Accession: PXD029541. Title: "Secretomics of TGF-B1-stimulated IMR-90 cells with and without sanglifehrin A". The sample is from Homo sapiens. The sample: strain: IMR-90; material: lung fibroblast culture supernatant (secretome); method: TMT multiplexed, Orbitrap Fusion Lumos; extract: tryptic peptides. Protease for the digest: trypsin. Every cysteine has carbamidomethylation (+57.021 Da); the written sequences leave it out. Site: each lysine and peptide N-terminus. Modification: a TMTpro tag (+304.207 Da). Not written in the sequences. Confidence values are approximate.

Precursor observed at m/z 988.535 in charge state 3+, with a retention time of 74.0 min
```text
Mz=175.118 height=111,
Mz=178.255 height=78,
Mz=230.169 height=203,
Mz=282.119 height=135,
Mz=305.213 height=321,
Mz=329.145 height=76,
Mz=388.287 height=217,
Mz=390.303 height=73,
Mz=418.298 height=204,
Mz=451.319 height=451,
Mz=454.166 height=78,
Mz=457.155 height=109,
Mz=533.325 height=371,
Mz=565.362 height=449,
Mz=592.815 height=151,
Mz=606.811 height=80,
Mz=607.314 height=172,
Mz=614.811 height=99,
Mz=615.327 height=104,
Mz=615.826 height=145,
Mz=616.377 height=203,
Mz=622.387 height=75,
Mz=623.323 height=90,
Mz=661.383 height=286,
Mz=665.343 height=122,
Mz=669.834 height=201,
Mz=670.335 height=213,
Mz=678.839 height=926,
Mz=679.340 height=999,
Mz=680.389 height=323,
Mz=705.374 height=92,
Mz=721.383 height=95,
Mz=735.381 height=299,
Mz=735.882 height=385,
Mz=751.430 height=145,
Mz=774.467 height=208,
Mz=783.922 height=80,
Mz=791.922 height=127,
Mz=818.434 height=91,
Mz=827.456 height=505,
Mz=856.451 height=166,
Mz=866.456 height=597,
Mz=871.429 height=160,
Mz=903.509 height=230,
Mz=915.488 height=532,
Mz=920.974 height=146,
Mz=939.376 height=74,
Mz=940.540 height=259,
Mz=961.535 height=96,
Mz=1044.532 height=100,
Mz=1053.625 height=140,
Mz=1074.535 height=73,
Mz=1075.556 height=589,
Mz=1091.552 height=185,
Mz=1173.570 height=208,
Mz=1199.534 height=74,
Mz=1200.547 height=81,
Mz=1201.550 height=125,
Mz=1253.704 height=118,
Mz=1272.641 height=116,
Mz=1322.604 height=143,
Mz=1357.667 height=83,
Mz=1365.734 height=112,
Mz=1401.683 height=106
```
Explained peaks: [(451.32, "y1"), (565.36, "y2"), (680.39, "y3"), (827.46, "y4"), (940.54, "y5"), (1053.63, "y6"), (1253.70, "y8"), (418.30, "b1"), (533.33, "b2"), (661.38, "b3"), (774.47, "b4"), (903.51, "b5"), (1075.56, "b7"), (614.81, "b8(2+)"), (678.84, "b9(2+)"), (735.38, "b10(2+)"), (791.92, "b11(2+)"), (669.83, "b9-H2O(2+)"), (390.30, "a1"), (282.12, "internal H[Oxidation]Q"), (329.15, "internal QEA"), (454.17, "internal GDH[Oxidation]Q"), (305.21, "cleaved tag"), (670.34, "b9-H2O(2+) iso1"), (679.34, "b9(2+) iso1"), (735.88, "b10(2+) iso1")]
Top hit: IDQLEGDH[Oxidation]QLIQEALIFDNK - 0.70